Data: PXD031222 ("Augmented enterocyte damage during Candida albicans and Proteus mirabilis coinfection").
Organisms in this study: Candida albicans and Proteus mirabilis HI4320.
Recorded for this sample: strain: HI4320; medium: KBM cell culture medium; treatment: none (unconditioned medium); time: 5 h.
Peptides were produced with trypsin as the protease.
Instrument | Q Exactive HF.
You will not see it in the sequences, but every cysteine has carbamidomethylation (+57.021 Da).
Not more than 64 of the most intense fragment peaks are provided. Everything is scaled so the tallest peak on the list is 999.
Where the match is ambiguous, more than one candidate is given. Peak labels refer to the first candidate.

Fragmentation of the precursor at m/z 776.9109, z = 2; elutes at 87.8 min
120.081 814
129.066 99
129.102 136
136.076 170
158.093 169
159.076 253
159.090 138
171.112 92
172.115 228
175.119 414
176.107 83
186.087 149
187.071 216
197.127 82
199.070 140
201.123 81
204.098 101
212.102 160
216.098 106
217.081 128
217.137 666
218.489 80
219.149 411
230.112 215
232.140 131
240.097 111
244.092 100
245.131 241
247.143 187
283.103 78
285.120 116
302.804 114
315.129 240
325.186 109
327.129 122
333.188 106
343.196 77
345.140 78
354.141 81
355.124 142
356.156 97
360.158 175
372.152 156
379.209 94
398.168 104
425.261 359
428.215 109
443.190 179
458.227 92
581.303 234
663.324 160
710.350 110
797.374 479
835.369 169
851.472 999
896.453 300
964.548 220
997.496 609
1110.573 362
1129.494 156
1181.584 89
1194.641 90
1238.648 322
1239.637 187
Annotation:
- 175.119: y1 +R
- 425.261: y3 +LH
- 851.472: y7
- 964.548: y8 +L
- 245.131: b2 +MI
- 360.158: b3 +D
- 158.093: y1-NH3
- 443.190: b4-H2O
- 217.137: a2
- 325.186: internal TQL-H2O
- 327.129: internal DTQ-H2O
- 343.196: internal TQL
- 345.140: internal DTQ
- 458.227: internal IDTQ
Best hit: MIDTQLPLTDLHR
Estimated confidence: 0.99
Theoretical neutral mass: 1551.8079 Da
Intensity explained: 30%
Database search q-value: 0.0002
Source protein: Adenosine deaminase (add, B4EVZ1)
Taxon: Proteus mirabilis
Probably mixed in: DAQGALTVSETTFGR [z=2] - b2 187.071, y2 232.140, b3 315.129, b4 372.152, y3 379.209, y5 581.303, y6 710.350, y7 797.374, y9 997.496, y10 1110.573